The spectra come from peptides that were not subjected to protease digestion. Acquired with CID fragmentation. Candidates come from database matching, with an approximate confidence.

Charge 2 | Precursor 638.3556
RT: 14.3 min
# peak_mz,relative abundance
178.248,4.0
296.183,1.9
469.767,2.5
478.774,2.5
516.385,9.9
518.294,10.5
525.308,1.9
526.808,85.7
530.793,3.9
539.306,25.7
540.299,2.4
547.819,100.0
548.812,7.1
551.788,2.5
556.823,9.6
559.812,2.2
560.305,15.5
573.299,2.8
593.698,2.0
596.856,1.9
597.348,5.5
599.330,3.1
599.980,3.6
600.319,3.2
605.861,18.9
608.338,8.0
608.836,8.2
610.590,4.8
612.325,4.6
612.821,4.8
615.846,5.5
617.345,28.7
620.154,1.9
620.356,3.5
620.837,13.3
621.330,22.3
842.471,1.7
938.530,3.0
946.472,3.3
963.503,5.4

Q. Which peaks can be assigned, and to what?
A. 963.503: y7; 560.305: y8++; 938.530: b7; 469.767: b7++; 547.819: b8++; 946.472: y7-NH3; 551.788: y8-NH3++; 296.183: b2-NH3; 539.306: b8-NH3++

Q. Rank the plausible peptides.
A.
1) RRQQQQLRY (0.99)